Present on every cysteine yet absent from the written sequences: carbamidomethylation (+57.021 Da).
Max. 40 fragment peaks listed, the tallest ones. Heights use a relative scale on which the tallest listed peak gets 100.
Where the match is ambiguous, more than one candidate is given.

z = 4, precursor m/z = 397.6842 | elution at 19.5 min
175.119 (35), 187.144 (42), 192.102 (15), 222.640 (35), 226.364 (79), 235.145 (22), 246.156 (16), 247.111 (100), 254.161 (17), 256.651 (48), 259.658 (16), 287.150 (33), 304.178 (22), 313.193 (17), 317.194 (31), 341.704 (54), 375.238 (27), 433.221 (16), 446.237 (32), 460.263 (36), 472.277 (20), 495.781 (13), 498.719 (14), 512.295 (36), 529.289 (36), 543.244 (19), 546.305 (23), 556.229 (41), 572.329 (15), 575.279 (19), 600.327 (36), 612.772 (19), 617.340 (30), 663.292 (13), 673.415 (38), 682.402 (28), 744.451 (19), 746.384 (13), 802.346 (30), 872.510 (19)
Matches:
#1 VYTLDGHCVACHR [near certain, 99%]
PTMs: only the fixed ones; Molecular formula: C66H102N22O20S2; Calculated mass: 1586.7082 Da; Mass error: -0.3 ppm; Explained intensity: 16%; Bonds covered: 7 of 12; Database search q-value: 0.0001; Protein match: E3 ubiquitin-protein ligase TRIM32 (TRIM32, Q13049); Organism: Homo sapiens; Neutral mass: 1586.708 Da
Fragment ions: y1 175.12, a2 235.15, y8++ 498.72, y4 543.24, y9++ 556.23, y10++ 612.77, y11++ 663.29, y6 802.35
Likely co-fragmented peptide: FRELAEEAAR (3+, m/z 397.88): y2 246.16, b2 304.18, y3 317.19, b3 433.22, y4 446.24, b4 546.31, y5 575.28, b5 617.34, b6 746.38

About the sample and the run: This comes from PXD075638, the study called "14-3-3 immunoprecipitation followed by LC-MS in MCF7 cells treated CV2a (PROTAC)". This sample is of Homo sapiens origin. The sample: strain: MCF7; material: cells; extract: pan-14-3-3 immunoprecipitation. Proteolysis: trypsin. The peptide ions were fragmented by HCD; the mass spectrometer was Orbitrap Exploris 480.